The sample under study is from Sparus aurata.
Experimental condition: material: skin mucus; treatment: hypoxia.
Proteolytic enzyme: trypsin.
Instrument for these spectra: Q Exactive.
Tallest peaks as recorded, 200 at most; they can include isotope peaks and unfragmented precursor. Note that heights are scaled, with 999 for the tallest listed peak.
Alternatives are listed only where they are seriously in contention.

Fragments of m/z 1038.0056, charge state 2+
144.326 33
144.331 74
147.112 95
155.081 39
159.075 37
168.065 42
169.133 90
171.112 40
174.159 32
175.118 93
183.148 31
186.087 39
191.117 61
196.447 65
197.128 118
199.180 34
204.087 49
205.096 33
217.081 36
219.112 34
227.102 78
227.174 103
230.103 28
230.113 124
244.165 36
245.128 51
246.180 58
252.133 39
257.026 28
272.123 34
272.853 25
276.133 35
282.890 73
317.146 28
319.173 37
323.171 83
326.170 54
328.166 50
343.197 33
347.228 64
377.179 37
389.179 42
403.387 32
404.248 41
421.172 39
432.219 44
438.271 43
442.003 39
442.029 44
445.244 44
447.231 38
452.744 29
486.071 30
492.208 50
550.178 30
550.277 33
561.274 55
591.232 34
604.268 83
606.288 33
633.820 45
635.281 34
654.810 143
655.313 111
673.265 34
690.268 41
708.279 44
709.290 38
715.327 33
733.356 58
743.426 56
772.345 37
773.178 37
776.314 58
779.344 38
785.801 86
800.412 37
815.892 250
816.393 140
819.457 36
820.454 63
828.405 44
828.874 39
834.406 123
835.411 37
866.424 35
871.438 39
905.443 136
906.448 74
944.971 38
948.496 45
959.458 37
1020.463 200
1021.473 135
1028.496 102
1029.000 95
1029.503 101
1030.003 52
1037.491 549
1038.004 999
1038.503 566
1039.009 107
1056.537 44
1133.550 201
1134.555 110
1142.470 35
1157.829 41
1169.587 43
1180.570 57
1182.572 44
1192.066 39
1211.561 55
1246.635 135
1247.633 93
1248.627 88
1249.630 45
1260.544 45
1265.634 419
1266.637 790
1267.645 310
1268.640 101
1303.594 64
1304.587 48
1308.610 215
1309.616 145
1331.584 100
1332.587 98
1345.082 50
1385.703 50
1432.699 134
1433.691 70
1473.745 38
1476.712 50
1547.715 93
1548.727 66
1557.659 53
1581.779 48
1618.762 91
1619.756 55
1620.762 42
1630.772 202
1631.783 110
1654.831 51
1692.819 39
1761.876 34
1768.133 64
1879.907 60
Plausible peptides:
  VPFTPGPAPPPLQGDGDQER	90%
Elemental formula: C92H139N25O30
Calculated monoisotopic mass: 2074.0120 Da
Matched intensity: 29%
Backbone bonds with an ion: 9 of 19
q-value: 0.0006
Source protein: GRB10 interacting GYF protein 2 (GIGYF2, A0A671Z0I3)
Protein positions: 636-655
Taxon: Sparus aurata
Precursor neutral mass: 2073.997 Da
Interpreted peaks: a2+ (169.13), y1+ (175.12), b2+ (197.13), y3+ (432.22), b4+ (445.24), y5+ (604.27), y11++ (606.29), y12++ (654.81), y12++ 13C (655.31), y7+ (776.31), y16++ (815.89), y16++ 13C (816.39), p++ (1038.00), p++ 13C (1038.50), p++ 13C2 (1039.01), y11+ (1211.56), y12+ (1308.61), y12+ 13C (1309.62), y14+ (1476.71), y16+ (1630.77), y16+ 13C (1631.78)